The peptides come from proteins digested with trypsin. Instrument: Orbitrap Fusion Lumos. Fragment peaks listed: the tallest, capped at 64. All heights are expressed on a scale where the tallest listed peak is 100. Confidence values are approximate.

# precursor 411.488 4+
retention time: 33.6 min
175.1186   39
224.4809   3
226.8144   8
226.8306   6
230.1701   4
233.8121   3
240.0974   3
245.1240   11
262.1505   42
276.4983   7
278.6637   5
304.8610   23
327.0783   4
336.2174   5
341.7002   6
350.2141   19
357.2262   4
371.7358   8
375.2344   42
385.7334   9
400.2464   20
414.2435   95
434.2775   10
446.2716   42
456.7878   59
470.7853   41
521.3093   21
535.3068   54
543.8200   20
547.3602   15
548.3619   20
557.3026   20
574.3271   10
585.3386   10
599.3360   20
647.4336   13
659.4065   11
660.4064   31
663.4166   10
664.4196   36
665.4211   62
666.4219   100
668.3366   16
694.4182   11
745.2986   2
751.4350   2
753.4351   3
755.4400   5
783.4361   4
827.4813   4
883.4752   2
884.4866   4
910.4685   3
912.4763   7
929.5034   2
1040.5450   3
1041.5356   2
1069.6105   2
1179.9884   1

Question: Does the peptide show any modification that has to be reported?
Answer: Yes, report a TMTpro tag on the N-terminus.

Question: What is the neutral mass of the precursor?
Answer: Using (m/z − 1.00728) × 4, the mass is 1641.923 Da.

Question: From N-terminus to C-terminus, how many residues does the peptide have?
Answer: Its length is 12 residues.

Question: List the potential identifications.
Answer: (tmtpro)-RTHAGIEQAISR
How sure: 99%

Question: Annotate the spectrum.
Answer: 175.12 y1 +R, 262.15 y2 +S, 375.23 y3 +I, 446.27 y4 +A, 574.33 y5 +Q, 350.21 b3(2+) +(tmtpro)-RTH, 233.81 b3(3+), 385.73 b4(2+) +A, 827.48 b5 +G, 414.24 b5(2+), 276.50 b5(3+), 470.79 b6(2+) +I, 1069.61 b7 +E, 535.31 b7(2+), 599.34 b8(2+) +Q, 245.12 y2-NH3, 357.23 y3-H2O, 557.30 y5-NH3, 278.66 y5-H2O(2+), 341.70 b3-NH3(2+), 753.44 b4-NH3